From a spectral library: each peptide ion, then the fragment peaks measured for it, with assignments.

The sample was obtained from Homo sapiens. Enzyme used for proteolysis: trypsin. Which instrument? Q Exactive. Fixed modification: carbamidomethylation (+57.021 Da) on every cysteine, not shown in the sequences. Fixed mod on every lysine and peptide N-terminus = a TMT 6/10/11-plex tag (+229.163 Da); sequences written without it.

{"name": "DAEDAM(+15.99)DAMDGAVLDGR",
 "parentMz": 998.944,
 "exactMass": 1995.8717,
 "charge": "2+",
 "peak_mz": [141.0233, 155.9452, 158.0916, 170.0811, 173.0914, 175.1182, 176.1592, 177.8283, 188.9462, 198.0755, 208.8100, 215.1137, 228.1333, 230.1695, 232.1397, 255.0966, 263.4348, 273.2114, 297.1436, 301.1777, 345.1955, 366.1669, 367.1690, 369.1873, 384.1761, 385.1783, 388.2383, 394.0774, 416.2333, 435.1852, 453.1968, 497.2034, 517.2816, 524.2330, 527.9298, 545.2755, 584.0517, 632.3049, 637.3934, 660.3023, 671.2631, 687.3754, 731.3383, 814.3785, 875.3987, 927.4500, 929.4033, 966.9434, 1004.4832, 1119.5138, 1176.5842, 1195.5687, 1246.5028, 1273.5922, 1503.1678, 1987.9659],
 "y": [64, 58, 174, 66, 70, 212, 81, 83, 60, 711, 65, 129, 134, 293, 999, 81, 75, 180, 300, 59, 400, 78, 104, 64, 83, 89, 70, 73, 154, 147, 84, 80, 137, 183, 75, 160, 75, 91, 75, 622, 63, 770, 188, 95, 120, 110, 210, 140, 233, 105, 89, 86, 105, 89, 86, 79],
 "annotation": ["", "", "y(1)-NH3", "", "", "y(1)", "", "", "", "", "", "y(2)-NH3", "int(GAV)", "intact tag", "y(2)", "", "", "", "", "", "b(1)", "", "", "", "", "", "a(2)", "", "b(2)", "", "", "", "a(3)", "", "", "b(3)", "", "a(4)", "", "b(4)", "", "y(7)", "b(5)", "b(6)-CH4SO", "", "", "b(7)-CH4SO", "precursor-CH4SO 2+", "y(10)", "y(11)", "", "", "b(10)-CH4SO", "", "", ""]}
Posterior probability: 0.99

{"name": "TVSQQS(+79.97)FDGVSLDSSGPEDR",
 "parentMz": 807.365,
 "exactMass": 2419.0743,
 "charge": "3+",
 "peak_mz": [110.0710, 120.0805, 155.0807, 158.0916, 172.0748, 173.1282, 175.1185, 176.1589, 188.1587, 189.1012, 198.0866, 199.1069, 201.1226, 226.1179, 227.1016, 230.1695, 244.1281, 269.1490, 290.1449, 297.1437, 300.1335, 303.2223, 324.1175, 327.1297, 328.1290, 331.2169, 342.1281, 376.2744, 402.2901, 411.1653, 430.2849, 456.2106, 463.7484, 464.2427, 472.7555, 473.3273, 475.3420, 481.2677, 499.2146, 499.3061, 516.2394, 517.3164, 534.3426, 556.2360, 573.2618, 615.3645, 617.3798, 627.3655, 645.3748, 660.2903, 662.4009, 747.3241, 773.4335, 842.4522, 862.3495, 944.5410, 945.5450, 975.4340, 989.5231, 1044.4552, 1062.4667, 1104.5477, 1161.5630, 1218.5601],
 "y": [218, 569, 106, 119, 118, 277, 824, 115, 108, 102, 117, 164, 160, 151, 167, 834, 110, 165, 351, 120, 431, 107, 109, 107, 104, 497, 120, 568, 225, 118, 838, 101, 109, 107, 169, 385, 107, 178, 166, 192, 225, 751, 224, 171, 373, 120, 220, 200, 915, 253, 101, 999, 237, 346, 494, 205, 229, 152, 120, 133, 638, 153, 176, 125],
 "annotation": ["", "F immonium", "int(GP)", "y(1)-NH3", "", "int(SL-CO)", "y(1)", "", "", "", "", "int(PE-CO)", "int(SL)", "int(GVS-H2O)", "int(PE)", "intact tag", "int(GVS)", "", "y(2)", "", "", "a(1)", "int(PED-H2O)", "", "", "b(1)", "int(PED)", "", "a(2)", "", "b(2)", "", "", "", "", "", "", "", "y(4)-NH3", "b(3)-H2O", "y(4)", "b(3)", "", "y(5)-NH3", "y(5)", "", "a(4)", "b(4)-H2O", "b(4)", "y(6)", "", "y(7)", "b(5)", "b(6)-H3PO4", "y(8)", "", "", "y(9)", "b(7)-H3PO4", "y(10)-H2O", "y(10)", "b(8)-H3PO4", "b(9)-H3PO4", "y(12)"]}
Posterior probability: 0.99

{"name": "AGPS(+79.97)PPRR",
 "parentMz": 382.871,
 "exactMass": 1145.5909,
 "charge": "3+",
 "peak_mz": [110.0710, 112.0866, 114.0543, 115.0860, 116.0699, 122.0595, 132.0692, 139.0858, 140.0815, 157.1078, 158.0918, 167.0813, 175.1186, 175.1562, 176.1588, 177.0986, 188.1589, 195.1125, 212.1385, 214.6392, 224.1028, 230.1696, 233.6872, 236.1386, 236.1497, 237.1339, 245.1801, 247.1961, 248.1800, 248.6568, 252.6553, 254.1606, 254.6525, 263.1658, 272.1706, 273.2110, 289.1627, 297.1665, 297.1830, 301.2063, 313.7112, 317.2018, 323.7177, 330.2322, 333.2026, 350.2109, 350.5445, 352.1976, 358.2276, 368.2392, 369.2235, 373.7348, 379.2432, 394.2198, 411.2451, 428.2711, 446.2489, 496.3073, 508.2993, 524.3023, 542.3120, 577.3190, 605.3160, 735.3895],
 "y": [137, 185, 45, 87, 80, 46, 73, 125, 69, 73, 121, 227, 800, 59, 77, 58, 135, 61, 56, 45, 157, 611, 66, 45, 59, 67, 66, 53, 771, 252, 64, 142, 71, 155, 136, 187, 112, 58, 535, 389, 45, 44, 46, 149, 43, 138, 181, 48, 999, 93, 60, 93, 59, 75, 529, 162, 95, 83, 101, 148, 64, 43, 52, 52],
 "annotation": ["", "R-NH3 immonium", "", "", "", "", "", "", "", "y(1)-H2O", "y(1)-NH3", "", "y(1)", "", "", "", "", "int(PP)", "", "y(3) 2+", "", "intact tag", "", "", "", "", "", "", "", "", "", "int(PR)", "y(4)-NH3 2+", "y(4) 2+", "", "a(1)", "", "", "", "b(1)", "", "", "", "a(2)", "", "precursor-H3PO4 3+", "precursor-H3PO4 3+ isotope", "", "b(2)", "", "", "", "", "", "y(3)-NH3", "y(3)", "", "", "y(4)-NH3", "b(4)-H3PO4", "", "", "", ""]}
Posterior probability: 0.99

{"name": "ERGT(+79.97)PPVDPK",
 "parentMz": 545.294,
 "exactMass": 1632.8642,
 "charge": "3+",
 "peak_mz": [110.0711, 115.0863, 141.1019, 153.1019, 167.0812, 169.0968, 169.1332, 175.1187, 175.1560, 176.1594, 178.6280, 188.1594, 208.1077, 230.1698, 237.1673, 241.1515, 248.1803, 258.1600, 272.6732, 276.6885, 287.1911, 298.1780, 301.2433, 312.1545, 314.1916, 315.2018, 316.2026, 323.1971, 328.1892, 329.2379, 343.2539, 346.1926, 354.2050, 376.2748, 376.7155, 380.2206, 380.7219, 384.2436, 400.2752, 409.2069, 425.2419, 455.3178, 473.3276, 483.3120, 487.3067, 504.3336, 505.2840, 505.7839, 524.3383, 532.2889, 532.7919, 552.3331, 553.3364, 555.3054, 588.3546, 638.3441, 641.4174, 642.4198, 655.3712, 690.3792, 708.3862, 709.3892, 831.4716, 859.4665],
 "y": [113, 28, 218, 25, 31, 106, 41, 51, 26, 57, 58, 57, 173, 512, 97, 51, 317, 75, 48, 120, 120, 50, 26, 40, 41, 36, 45, 60, 263, 71, 24, 34, 75, 322, 55, 52, 68, 104, 45, 42, 40, 32, 999, 140, 24, 32, 25, 29, 91, 31, 31, 168, 179, 39, 31, 73, 102, 118, 116, 28, 138, 187, 34, 29],
 "annotation": ["", "", "", "", "", "", "", "", "", "", "", "", "", "intact tag", "y(2) 2+", "", "", "b(2) 2+", "", "", "", "", "", "int(PVD)", "", "", "", "", "b(4)-H3PO4 2+", "", "", "", "", "y(1)", "b(5)-H3PO4 2+", "", "", "", "", "int(PPVD)", "b(6)-H3PO4 2+", "y(2)-H2O", "y(2)", "", "", "", "", "", "", "b(8)-H3PO4 2+", "b(8)-H3PO4 2+ isotope", "", "", "b(3)-NH3", "y(3)", "", "", "", "b(4)-H3PO4", "", "", "", "", ""]}
Posterior probability: 0.99

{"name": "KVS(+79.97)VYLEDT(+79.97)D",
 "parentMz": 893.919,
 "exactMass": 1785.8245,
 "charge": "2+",
 "peak_mz": [134.0441, 136.0753, 175.1557, 176.1591, 188.1593, 199.0707, 217.0811, 227.0655, 230.1695, 245.0762, 248.1800, 249.1589, 272.1710, 280.2194, 286.1024, 294.2167, 329.7532, 332.1076, 343.1718, 343.7502, 349.7040, 376.2741, 378.2612, 387.2667, 413.7980, 422.8040, 427.7956, 430.2997, 436.8007, 443.1396, 495.3294, 504.3351, 509.3269, 518.3321, 544.3176, 551.8711, 558.3160, 559.4302, 565.8688, 574.8742, 587.4263, 616.3948, 629.3442, 630.3896, 639.3943, 658.4988, 669.4628, 686.4953, 687.9022, 696.9081, 729.4228, 755.5151, 773.5245, 795.9397, 826.5878, 854.5820, 860.5229, 872.5948, 989.6514, 1017.6456, 1035.6527, 1130.7278, 1259.7744, 1433.7437],
 "y": [76, 201, 102, 119, 104, 105, 320, 105, 744, 178, 128, 123, 155, 207, 104, 207, 320, 581, 84, 179, 147, 82, 927, 316, 995, 188, 827, 91, 244, 191, 980, 250, 999, 259, 211, 261, 80, 116, 368, 136, 440, 84, 136, 291, 108, 91, 74, 123, 369, 159, 106, 318, 92, 220, 318, 306, 81, 102, 227, 343, 87, 115, 110, 103],
 "annotation": ["y(1)", "Y immonium", "", "", "", "", "y(2)-H3PO4", "", "intact tag", "", "", "", "", "", "", "", "", "y(3)-H3PO4", "", "", "", "", "", "", "", "", "", "", "", "", "", "", "b(5)-H3PO4 2+", "", "", "", "b(5) 2+", "a(1)", "b(6)-H3PO4 2+", "", "b(1)", "", "", "b(7)-H3PO4 2+", "", "a(2)", "b(2)-NH3", "b(2)", "b(8)-H3PO4 2+", "", "", "b(3)-H3PO4", "", "", "", "b(4)-H3PO4", "", "", "", "b(5)-H3PO4", "", "b(6)-H3PO4", "b(7)-H3PO4", ""]}
Posterior probability: 0.99

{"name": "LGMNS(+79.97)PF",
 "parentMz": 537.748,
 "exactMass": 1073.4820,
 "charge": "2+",
 "peak_mz": [110.0708, 111.0546, 120.0800, 139.0499, 139.0862, 149.0443, 157.0965, 167.0548, 167.0808, 168.0540, 176.1592, 184.0707, 185.0912, 187.1224, 188.1588, 195.0758, 208.1073, 215.1171, 219.0758, 223.0626, 225.0422, 230.1694, 236.1022, 237.0863, 243.1127, 248.1801, 253.1288, 261.1222, 263.1380, 299.0607, 301.0569, 304.1652, 315.2581, 332.1577, 335.1820, 343.2527, 344.9751, 346.9727, 369.7112, 372.2808, 383.7086, 392.2223, 400.2744, 401.1813, 412.1510, 417.0327, 443.3177, 446.2013, 455.3170, 503.3195, 531.3146, 531.3551, 548.3404, 596.7141, 598.3024, 617.3632, 645.3569, 671.3726, 697.3492, 714.3766, 718.3846, 728.4077, 746.3721, 777.7220],
 "y": [52, 125, 100, 33, 359, 76, 197, 168, 225, 33, 73, 37, 66, 79, 90, 72, 422, 120, 304, 47, 54, 609, 100, 59, 34, 86, 104, 109, 366, 314, 334, 42, 209, 39, 82, 373, 46, 151, 123, 52, 86, 113, 999, 97, 34, 39, 44, 35, 60, 594, 797, 45, 421, 34, 41, 72, 878, 68, 41, 246, 65, 33, 51, 34],
 "annotation": ["", "", "F immonium", "", "", "", "", "", "", "", "", "", "", "", "", "", "", "", "", "", "", "intact tag", "", "", "", "", "", "", "y(2)", "", "", "", "a(1)", "y(3)-H3PO4", "", "b(1)", "", "", "", "a(2)", "", "", "b(2)", "", "", "", "", "y(4)-H3PO4", "", "a(3)", "b(3)", "", "", "", "", "a(4)", "b(4)", "", "", "b(5)-H3PO4", "", "", "", ""]}
Posterior probability: 0.95